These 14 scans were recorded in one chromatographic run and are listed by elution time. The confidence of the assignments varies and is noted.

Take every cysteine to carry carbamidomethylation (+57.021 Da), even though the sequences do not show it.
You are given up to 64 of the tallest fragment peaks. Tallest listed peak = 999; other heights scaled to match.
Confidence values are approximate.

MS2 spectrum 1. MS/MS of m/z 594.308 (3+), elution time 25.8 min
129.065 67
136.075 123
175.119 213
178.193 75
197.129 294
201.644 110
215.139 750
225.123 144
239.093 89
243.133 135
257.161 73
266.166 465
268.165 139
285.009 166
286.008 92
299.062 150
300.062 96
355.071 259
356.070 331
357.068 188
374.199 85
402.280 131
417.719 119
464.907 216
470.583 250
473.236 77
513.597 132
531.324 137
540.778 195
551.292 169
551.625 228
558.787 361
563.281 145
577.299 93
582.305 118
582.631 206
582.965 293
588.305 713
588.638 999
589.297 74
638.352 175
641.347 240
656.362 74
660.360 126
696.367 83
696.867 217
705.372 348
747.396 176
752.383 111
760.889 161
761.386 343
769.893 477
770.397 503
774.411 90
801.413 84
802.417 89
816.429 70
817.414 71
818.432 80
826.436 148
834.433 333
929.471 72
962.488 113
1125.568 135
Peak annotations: {"136.075": "immonium Y", "175.119": "y1", "201.644": "y3++", "215.139": "a2", "225.123": "b2-H2O", "243.133": "b2", "257.161": "y4-H2O++", "266.166": "y4++", "374.199": "y6++", "402.280": "y3", "417.719": "y7++", "470.583": "y11+++", "473.236": "y8-NH3++", "513.597": "y12+++", "531.324": "y4", "551.292": "y13+++", "551.625": "y13+++ iso1", "563.281": "y9++", "577.299": "internal EQK(me2)Y", "588.305": "precursor-H2O+++", "588.638": "precursor-NH3+++", "638.352": "b5-H2O", "641.347": "y10++", "656.362": "b5", "660.360": "y5", "696.367": "y11-H2O++", "696.867": "y11-NH3++", "705.372": "y11++", "747.396": "y6", "760.889": "y12-H2O++", "761.386": "y12-NH3++", "769.893": "y12++", "770.397": "y12++ iso1", "801.413": "b6-H2O", "816.429": "y7-H2O", "817.414": "y7-NH3", "826.436": "y13++", "834.433": "y7", "929.471": "b7-H2O", "962.488": "y8", "1125.568": "y9"}
Interpretation: ELEQK(me2)YQSSEEK(me2)AR, good, 90%
PTMs: dimethylation on K5 and dimethylation on K12
Calculated mass: 1779.9003 Da
Protein: Shootin-1 (Shtn1, Q8K2Q9)
Taxon: Mus musculus

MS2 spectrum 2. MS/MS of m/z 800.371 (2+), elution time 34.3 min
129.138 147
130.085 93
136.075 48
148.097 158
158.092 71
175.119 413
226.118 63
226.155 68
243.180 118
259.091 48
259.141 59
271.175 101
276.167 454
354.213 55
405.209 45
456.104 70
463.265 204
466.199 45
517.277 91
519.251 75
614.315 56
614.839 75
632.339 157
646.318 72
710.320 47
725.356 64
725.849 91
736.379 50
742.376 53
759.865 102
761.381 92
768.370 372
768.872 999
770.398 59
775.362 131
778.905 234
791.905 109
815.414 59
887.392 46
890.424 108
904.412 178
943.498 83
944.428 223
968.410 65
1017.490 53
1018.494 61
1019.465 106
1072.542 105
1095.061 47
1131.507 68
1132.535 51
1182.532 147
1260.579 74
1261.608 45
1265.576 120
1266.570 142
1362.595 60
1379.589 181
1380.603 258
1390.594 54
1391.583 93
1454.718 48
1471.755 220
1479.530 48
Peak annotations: {"129.138": "a1", "136.075": "immonium Y", "158.092": "y1-NH3", "175.119": "y1", "243.180": "a2", "259.141": "y2-NH3", "271.175": "b2", "276.167": "y2", "354.213": "b3-CH4SO", "405.209": "y3", "517.277": "b4-CH4SO", "519.251": "y4", "632.339": "y5", "646.318": "b5-CH4SO", "710.320": "b5", "761.381": "y6", "768.370": "precursor-CH4SO++", "775.362": "b6-CH4SO", "890.424": "y7", "904.412": "b7-CH4SO", "968.410": "b7", "1017.490": "b8-CH4SO", "1018.494": "b8-CH4SO iso1", "1019.465": "y8", "1182.532": "y9", "1260.579": "b10-CH4SO"}
Interpretation: (me2)-KNM(ox)YEEEINETR, fair, 70% / K(me2)NM(ox)YEEEINETR, speculative, 20%
The fragments leave the site open.
Protein: Lamin-B1 (Lmnb1, P14733)
Taxon: Mus musculus

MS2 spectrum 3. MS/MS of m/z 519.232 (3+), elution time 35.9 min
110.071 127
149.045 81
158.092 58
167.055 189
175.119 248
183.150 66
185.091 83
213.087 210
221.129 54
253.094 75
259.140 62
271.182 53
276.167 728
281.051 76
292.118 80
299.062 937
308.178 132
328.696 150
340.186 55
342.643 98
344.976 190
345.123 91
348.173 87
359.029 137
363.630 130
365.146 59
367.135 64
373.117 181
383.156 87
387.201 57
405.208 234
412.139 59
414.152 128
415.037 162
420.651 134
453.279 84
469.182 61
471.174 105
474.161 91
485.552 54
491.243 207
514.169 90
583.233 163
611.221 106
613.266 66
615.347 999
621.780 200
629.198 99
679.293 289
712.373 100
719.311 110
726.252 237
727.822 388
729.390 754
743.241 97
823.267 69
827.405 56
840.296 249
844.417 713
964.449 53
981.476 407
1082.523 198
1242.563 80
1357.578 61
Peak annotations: none made
Interpretation: unassigned

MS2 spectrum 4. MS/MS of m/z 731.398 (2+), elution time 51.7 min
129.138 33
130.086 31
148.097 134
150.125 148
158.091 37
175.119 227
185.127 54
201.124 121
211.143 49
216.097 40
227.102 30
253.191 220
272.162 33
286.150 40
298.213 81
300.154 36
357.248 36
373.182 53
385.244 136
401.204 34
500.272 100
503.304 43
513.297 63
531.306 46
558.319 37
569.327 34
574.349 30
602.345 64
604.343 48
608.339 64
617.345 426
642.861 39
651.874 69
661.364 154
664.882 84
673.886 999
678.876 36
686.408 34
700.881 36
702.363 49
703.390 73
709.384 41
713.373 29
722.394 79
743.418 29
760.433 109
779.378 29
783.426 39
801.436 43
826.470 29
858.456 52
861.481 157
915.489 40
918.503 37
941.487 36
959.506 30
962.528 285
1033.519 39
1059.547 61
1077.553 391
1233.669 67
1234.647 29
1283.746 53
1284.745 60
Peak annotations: {"158.091": "y1-NH3", "175.119": "y1", "201.124": "a2", "216.097": "internal SQ", "272.162": "internal K(me2)D", "286.150": "y2-NH3", "357.248": "a3", "373.182": "y3-NH3", "385.244": "b3", "500.272": "b4", "604.343": "y5", "608.339": "y11-H2O++", "617.345": "y11++", "661.364": "y6", "664.882": "y12-H2O++", "673.886": "y12++", "702.363": "b6", "722.394": "precursor-H2O++", "760.433": "y7", "783.426": "b7-H2O", "801.436": "b7", "858.456": "b8", "861.481": "y8", "941.487": "b9-H2O", "959.506": "b9", "962.528": "y9", "1059.547": "y10-H2O", "1077.553": "y10"}
Interpretation: DIK(me2)DTTVGTLSQR, good, 90%
PTMs: dimethylation on K3
Calculated mass: 1460.7835 Da
Protein: 26S proteasome non-ATPase regulatory subunit 7 (Psmd7, P26516)
Taxon: Mus musculus

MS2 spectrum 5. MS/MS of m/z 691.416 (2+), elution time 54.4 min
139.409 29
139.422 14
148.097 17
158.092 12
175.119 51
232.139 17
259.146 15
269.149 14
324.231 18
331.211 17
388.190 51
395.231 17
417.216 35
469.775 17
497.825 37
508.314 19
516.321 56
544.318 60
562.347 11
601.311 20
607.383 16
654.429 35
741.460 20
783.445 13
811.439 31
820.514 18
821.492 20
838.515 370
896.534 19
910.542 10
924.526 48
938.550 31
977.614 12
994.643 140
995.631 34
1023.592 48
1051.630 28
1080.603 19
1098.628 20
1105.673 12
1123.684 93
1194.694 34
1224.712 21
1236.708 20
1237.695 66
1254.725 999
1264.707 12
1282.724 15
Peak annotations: {"158.092": "y1-NH3", "175.119": "y1", "232.139": "y2", "259.146": "b2", "324.231": "internal PLL", "331.211": "y3", "388.190": "b3", "395.231": "internal PSPL", "417.216": "internal MEK(me2)", "469.775": "b8++", "497.825": "y9++", "508.314": "internal PSPLL", "516.321": "a4", "544.318": "b4", "562.347": "y10++", "607.383": "internal PSPLLV", "654.429": "y6", "741.460": "y7", "820.514": "y8-H2O", "821.492": "y8-NH3", "838.515": "y8", "910.542": "a8", "938.550": "b8", "977.614": "y9-NH3", "994.643": "y9", "1051.630": "b9", "1105.673": "y10-H2O", "1123.684": "y10", "1236.708": "y11-H2O", "1237.695": "y11-NH3", "1254.725": "y11"}
Interpretation: (me2)-VMEK(me2)PSPLLVGR, good, 90%
PTMs: dimethylation on the N-terminus and dimethylation on K4
Calculated mass: 1380.8163 Da

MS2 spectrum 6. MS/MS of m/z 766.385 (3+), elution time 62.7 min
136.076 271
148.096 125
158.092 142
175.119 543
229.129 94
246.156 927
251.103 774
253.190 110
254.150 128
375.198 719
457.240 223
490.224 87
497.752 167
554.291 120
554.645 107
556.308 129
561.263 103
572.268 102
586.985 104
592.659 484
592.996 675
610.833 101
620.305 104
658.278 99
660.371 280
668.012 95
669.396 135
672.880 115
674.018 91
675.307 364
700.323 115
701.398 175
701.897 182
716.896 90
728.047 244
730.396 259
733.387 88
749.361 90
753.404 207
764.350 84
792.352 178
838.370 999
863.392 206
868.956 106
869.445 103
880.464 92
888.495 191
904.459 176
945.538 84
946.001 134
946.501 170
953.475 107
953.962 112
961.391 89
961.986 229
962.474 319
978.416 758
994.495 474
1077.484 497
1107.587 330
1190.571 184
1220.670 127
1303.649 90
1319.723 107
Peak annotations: {"136.076": "immonium Y", "158.092": "y1-NH3", "175.119": "y1", "229.129": "y2-NH3", "246.156": "y2", "251.103": "a2", "375.198": "y3", "457.240": "internal DNK(me2)A", "490.224": "y4", "497.752": "y8++", "554.291": "y9++", "561.263": "y5", "610.833": "y10++", "658.278": "y6-NH3", "660.371": "y11++", "675.307": "y6", "728.047": "y18+++", "730.396": "b12++", "753.404": "y13++", "792.352": "b6", "838.370": "y7", "863.392": "b7", "868.956": "b14++", "888.495": "y15++", "904.459": "b15++", "946.001": "y16++", "946.501": "y16++ iso1", "953.475": "b16-NH3++", "961.391": "b8-NH3", "961.986": "b16++", "978.416": "b8", "994.495": "y8", "1077.484": "b9", "1107.587": "y9", "1190.571": "b10", "1220.670": "y10", "1303.649": "b11", "1319.723": "y11"}
Interpretation: DYQDNK(me2)ADVILK(me2)YNADEAR, good, 85% / anything else, speculative, 15%
PTMs: dimethylation on K6 and dimethylation on K12
Calculated mass: 2296.1335 Da

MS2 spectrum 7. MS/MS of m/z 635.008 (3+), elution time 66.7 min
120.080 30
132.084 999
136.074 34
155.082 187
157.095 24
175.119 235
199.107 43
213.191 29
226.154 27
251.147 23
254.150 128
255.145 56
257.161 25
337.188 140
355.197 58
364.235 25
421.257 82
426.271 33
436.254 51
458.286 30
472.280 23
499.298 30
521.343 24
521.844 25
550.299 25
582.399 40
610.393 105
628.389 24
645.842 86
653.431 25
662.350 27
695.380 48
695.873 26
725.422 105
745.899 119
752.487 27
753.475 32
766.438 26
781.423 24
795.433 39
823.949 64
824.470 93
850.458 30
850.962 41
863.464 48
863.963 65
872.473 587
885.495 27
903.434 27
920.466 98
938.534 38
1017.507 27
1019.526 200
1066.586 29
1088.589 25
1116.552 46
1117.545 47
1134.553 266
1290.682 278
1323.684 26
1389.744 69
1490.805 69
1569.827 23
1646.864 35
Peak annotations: {"120.080": "immonium F", "132.084": "a1", "155.082": "internal PG", "175.119": "y1", "254.150": "internal PGV", "257.161": "y2-NH3", "355.197": "internal PGVT", "421.257": "y3", "472.280": "internal TVK(me2)D", "550.299": "y4", "610.393": "internal PGVTVK(me2)", "645.842": "y10++", "695.380": "y11++", "745.899": "y12++", "795.433": "y13++", "823.949": "y14++", "863.464": "y15-H2O++", "863.963": "y15-NH3++", "872.473": "y15++", "903.434": "y7-NH3", "920.466": "y7", "1019.526": "y8", "1116.552": "y9-H2O", "1117.545": "y9-NH3", "1134.553": "y9", "1290.682": "y10", "1389.744": "y11", "1490.805": "y12", "1646.864": "y14"}
Interpretation: (me2)-MPGVTVK(me2)DVNQQEFVR, good, 90%
PTMs: dimethylation on the N-terminus and dimethylation on K7
Calculated mass: 1902.0033 Da
Protein: Small ribosomal subunit protein eS19 (Rps19, Q9CZX8)
Taxon: Mus musculus

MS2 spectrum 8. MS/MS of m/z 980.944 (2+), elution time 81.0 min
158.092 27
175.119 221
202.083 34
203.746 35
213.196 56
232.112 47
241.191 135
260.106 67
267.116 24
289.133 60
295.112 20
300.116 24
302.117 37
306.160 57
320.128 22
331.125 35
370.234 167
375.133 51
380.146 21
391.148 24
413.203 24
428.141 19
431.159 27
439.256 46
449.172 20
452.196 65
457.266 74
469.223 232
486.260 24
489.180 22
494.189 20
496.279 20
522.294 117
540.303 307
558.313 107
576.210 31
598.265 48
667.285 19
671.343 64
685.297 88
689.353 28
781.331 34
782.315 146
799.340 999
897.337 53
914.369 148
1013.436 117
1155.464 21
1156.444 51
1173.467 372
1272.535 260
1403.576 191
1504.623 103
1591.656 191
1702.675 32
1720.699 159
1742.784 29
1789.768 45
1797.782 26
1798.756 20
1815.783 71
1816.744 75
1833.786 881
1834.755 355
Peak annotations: {"158.092": "y1-NH3", "175.119": "y1", "202.083": "internal NS", "213.196": "a2", "232.112": "internal VC-CO", "241.191": "b2", "260.106": "internal VC", "267.116": "internal YM-CO", "289.133": "y2-NH3", "295.112": "internal YM", "302.117": "internal STM-H2O", "306.160": "y2", "320.128": "internal STM", "331.125": "internal NSE", "370.234": "b3", "375.133": "internal CVD", "380.146": "internal SEY", "391.148": "internal MVC", "439.256": "b4-H2O", "449.172": "internal ESTM", "452.196": "y3-NH3", "457.266": "b4", "469.223": "y3", "489.180": "internal CVDN", "494.189": "internal NSEY", "540.303": "b5-H2O", "558.313": "b5", "598.265": "y4", "667.285": "y5-H2O", "671.343": "b6-H2O", "685.297": "y5", "689.353": "b6", "781.331": "y6-H2O", "782.315": "y6-NH3", "799.340": "y6", "897.337": "y7-NH3", "914.369": "y7", "1013.436": "y8", "1155.464": "y9-H2O", "1156.444": "y9-NH3", "1173.467": "y9", "1272.535": "y10", "1403.576": "y11", "1504.623": "y12", "1591.656": "y13", "1702.675": "y14-H2O", "1720.699": "y14", "1815.783": "y15-H2O", "1816.744": "y15-NH3", "1833.786": "y15"}
Interpretation: (me2)-VLESTMVCVDNSEYMR, good, 90%
PTMs: dimethylation on the N-terminus
Calculated mass: 1959.8740 Da
Protein: 26S proteasome non-ATPase regulatory subunit 4 (Psmd4, O35226)
Taxon: Mus musculus

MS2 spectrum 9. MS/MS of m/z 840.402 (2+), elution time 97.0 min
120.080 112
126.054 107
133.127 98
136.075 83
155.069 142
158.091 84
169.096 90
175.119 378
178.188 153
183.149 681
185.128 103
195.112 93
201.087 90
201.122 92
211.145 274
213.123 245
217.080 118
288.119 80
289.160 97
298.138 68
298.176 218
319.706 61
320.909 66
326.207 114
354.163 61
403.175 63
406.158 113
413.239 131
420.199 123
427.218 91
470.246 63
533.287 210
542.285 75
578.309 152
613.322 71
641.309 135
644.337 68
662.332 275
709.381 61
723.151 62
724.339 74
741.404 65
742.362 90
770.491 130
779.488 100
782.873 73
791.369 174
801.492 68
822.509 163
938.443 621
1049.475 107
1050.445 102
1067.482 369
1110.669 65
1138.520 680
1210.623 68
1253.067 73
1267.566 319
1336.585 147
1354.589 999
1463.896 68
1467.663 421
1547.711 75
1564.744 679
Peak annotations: none made
Interpretation: unassigned

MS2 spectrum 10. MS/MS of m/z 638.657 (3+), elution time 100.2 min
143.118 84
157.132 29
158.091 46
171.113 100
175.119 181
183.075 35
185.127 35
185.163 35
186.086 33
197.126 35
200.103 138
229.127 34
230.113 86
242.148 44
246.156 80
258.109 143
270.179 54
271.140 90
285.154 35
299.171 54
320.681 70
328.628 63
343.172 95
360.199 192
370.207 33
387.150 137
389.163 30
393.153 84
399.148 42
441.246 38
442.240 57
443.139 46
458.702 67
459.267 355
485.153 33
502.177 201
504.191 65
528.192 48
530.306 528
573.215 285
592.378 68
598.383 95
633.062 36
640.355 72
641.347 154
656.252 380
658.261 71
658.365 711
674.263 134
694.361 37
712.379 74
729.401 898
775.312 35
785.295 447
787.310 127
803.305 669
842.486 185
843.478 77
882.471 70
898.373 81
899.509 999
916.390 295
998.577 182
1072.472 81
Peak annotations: {"143.118": "internal GL-CO", "157.132": "internal LA-CO", "158.091": "y1-NH3", "171.113": "internal GL", "175.119": "y1", "185.127": "internal LA", "186.086": "internal NA", "200.103": "internal AQ", "229.127": "y2-NH3", "230.113": "a2", "242.148": "internal GLA", "246.156": "y2", "258.109": "b2", "271.140": "internal AQA", "285.154": "internal AVN", "299.171": "internal QAV", "343.172": "y3-NH3", "360.199": "y3", "370.207": "internal GLAQ", "387.150": "b3", "442.240": "y4-NH3", "459.267": "y4", "485.153": "b4-NH3", "502.177": "b4", "530.306": "y5", "573.215": "b5", "656.252": "b6-H2O", "658.365": "y6", "674.263": "b6", "712.379": "y7-NH3", "729.401": "y7", "775.312": "a7", "785.295": "b7-H2O", "803.305": "b7", "842.486": "y8", "898.373": "b8-H2O", "899.509": "y9", "916.390": "b8", "998.577": "y10", "1072.472": "b10"}
Interpretation: NE(me)EDATELVGLAQAVNAR, good, 85% / anything else, speculative, 15%
PTMs: methylation on E2
Calculated mass: 1912.9490 Da
Protein: Ubiquitin-like modifier-activating enzyme 1 (Uba1, Q02053)
Taxon: Mus musculus

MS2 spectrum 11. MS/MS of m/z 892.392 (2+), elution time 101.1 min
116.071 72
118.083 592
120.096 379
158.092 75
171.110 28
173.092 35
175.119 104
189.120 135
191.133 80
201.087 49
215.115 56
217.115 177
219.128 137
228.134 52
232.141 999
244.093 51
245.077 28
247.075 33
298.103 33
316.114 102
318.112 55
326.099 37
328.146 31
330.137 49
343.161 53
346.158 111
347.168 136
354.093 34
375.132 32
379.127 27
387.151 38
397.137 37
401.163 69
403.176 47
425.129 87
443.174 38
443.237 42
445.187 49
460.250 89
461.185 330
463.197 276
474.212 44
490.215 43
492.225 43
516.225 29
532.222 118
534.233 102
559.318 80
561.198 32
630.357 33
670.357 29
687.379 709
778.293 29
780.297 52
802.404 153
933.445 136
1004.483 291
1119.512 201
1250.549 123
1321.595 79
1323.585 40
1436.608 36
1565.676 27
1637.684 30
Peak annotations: {"120.096": "a1", "158.092": "y1-NH3", "173.092": "internal AE-CO", "175.119": "y1", "191.133": "a2", "201.087": "internal AE", "215.115": "y2-NH3", "219.128": "b2", "228.134": "internal GAV", "232.141": "y2", "244.093": "internal DGA", "245.077": "internal ED", "247.075": "internal MD", "298.103": "internal AED-H2O", "316.114": "internal AED", "318.112": "internal DAM", "330.137": "y3-NH3", "343.161": "internal DGAV", "347.168": "y3", "375.132": "internal AMDG", "387.151": "internal AEDA", "445.187": "b4-H2O", "460.250": "y4", "463.197": "b4", "516.225": "b5-H2O", "534.233": "b5", "559.318": "y5", "630.357": "y6", "670.357": "y7-NH3", "687.379": "y7", "780.297": "b7", "802.404": "y8", "933.445": "y9", "1004.483": "y10", "1119.512": "y11", "1250.549": "y12", "1321.595": "y13", "1436.608": "y14"}
Interpretation: (me2+4)-DAEDAMDAMDGAVLDGR, good, 90%
PTMs: a deuterated dimethyl label on the N-terminus
Calculated mass: 1782.7702 Da
Protein: Serine/arginine-rich splicing factor 2 (Srsf2, Q62093)
Taxon: Mus musculus

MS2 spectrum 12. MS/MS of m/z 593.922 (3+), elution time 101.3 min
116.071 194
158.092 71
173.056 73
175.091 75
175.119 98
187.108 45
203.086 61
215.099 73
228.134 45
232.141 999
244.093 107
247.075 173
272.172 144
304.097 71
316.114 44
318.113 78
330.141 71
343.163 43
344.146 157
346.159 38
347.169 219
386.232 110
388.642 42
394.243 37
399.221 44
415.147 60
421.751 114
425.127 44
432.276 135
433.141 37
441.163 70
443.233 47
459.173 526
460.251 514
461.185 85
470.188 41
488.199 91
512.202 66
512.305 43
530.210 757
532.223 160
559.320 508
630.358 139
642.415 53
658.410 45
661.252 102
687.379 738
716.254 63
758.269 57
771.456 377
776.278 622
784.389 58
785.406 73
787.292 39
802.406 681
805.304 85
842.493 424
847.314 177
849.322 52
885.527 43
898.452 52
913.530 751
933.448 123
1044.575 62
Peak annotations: none made
Interpretation: no peptide assigned

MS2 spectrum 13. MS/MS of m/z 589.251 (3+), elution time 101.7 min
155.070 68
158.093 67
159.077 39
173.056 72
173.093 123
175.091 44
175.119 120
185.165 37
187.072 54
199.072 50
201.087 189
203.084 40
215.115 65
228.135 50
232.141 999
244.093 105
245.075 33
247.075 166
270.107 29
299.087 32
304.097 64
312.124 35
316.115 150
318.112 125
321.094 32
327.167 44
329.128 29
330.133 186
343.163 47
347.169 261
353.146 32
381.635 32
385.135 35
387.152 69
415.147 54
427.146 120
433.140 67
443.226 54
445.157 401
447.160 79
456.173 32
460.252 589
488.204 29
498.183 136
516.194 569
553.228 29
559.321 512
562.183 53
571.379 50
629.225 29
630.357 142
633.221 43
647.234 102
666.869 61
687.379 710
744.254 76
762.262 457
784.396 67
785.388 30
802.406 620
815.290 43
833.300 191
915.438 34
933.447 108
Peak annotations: none made
Interpretation: unknown

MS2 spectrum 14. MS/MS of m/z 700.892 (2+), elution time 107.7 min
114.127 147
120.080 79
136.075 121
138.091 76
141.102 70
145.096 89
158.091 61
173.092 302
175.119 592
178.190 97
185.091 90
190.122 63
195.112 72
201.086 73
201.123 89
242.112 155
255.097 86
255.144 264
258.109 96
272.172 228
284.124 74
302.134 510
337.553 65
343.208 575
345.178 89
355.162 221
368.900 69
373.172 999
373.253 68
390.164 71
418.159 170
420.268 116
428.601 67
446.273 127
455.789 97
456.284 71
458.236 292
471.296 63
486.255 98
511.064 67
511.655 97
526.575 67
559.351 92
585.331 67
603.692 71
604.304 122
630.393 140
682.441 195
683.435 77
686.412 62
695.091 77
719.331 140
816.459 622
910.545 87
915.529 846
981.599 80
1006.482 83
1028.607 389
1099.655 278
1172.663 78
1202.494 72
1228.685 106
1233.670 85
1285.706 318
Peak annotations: none made
Interpretation: unidentified

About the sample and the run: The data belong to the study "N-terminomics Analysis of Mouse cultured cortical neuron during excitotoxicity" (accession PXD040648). The analysed material came from Mus musculus. RIPA lysates, acetone precipitation, reduction/alkylation, light/heavy formaldehyde dimethylation, 1:1 mixing, trypsin digestion, polyglycerol-aldehyde negative selection of N-terminal peptides (TAILS), SDB-RPS desalting, fractionation, LC-MS/MS on LTQ-Orbitrap. Experimental condition: strain: C57BL/6; material: primary cortical neurons (embryonic, 7 days in vitro); medium: neurobasal medium with B27; extract: N-terminal peptide enrichment (TAILS); fraction: fraction 1. Protease: trypsin. Fragment spectra were generated by HCD and measured on LTQ Orbitrap.